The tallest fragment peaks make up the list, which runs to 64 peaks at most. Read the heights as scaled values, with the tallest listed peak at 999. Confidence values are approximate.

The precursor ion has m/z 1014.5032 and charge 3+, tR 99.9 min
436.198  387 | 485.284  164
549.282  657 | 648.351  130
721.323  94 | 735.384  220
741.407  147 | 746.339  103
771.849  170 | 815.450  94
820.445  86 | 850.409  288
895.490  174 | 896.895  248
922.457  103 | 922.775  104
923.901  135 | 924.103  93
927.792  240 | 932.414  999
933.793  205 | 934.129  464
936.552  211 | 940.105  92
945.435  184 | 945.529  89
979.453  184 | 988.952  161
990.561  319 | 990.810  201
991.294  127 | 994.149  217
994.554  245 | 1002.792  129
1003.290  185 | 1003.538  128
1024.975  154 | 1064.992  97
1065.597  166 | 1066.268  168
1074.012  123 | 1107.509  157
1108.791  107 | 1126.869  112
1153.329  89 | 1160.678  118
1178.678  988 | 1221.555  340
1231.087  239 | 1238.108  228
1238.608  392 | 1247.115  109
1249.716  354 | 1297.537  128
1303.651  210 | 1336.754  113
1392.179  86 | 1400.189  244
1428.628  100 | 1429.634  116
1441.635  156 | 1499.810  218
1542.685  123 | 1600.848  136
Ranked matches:
* ELPAGINSIVAIASYTGYNQEDSVIM(+15.99)NR - confident
Modifications: oxidation on M26; Intensity explained: 63%; Backbone bonds with an ion: 18 of 27; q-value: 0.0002; Species: Mus musculus; Residues the ladder does not order: E1-L2, P3-I6, N7-I9, G17-Y18, M26-R28
Matched peaks: 932.41 (y16++), 1178.68 (b12), 549.28 (y4), 934.13 (y26+++ isotope), 436.20 (y3), 1249.72 (b13), 1221.56 (y10), 850.41 (y7), 896.90 (y15++), 994.55 (b10), 1400.19 (y26++), 1231.09 (y22++), 735.38 (y6), 1499.81 (b15), 933.79 (y26+++), 979.45 (y8), 895.49 (b9), 771.85 (y13++), 1065.60 (b11), 485.28 (y4-CH4SO), 988.95 (y17++), 1107.51 (y9), 1441.64 (y12), 1600.85 (b16), 923.90 (y16-NH3++), 648.35 (y5), 1074.01 (y19++), 1542.69 (y13), 1160.68 (b12-H2O), 1336.75 (b14), 721.32 (y12++)

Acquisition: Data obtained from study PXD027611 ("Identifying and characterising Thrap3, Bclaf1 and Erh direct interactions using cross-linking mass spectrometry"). organism=Mus musculus. Recorded for this sample: strain: mouse embryonic stem cells; material: nuclear extract; treatment: DSSO cross-linking; extract: anti-ARID1A immunoprecipitation, high-pH reversed-phase fractionated. For digestion, trypsin was used. The spectra come from Orbitrap Fusion Lumos, and fragmentation was by CID.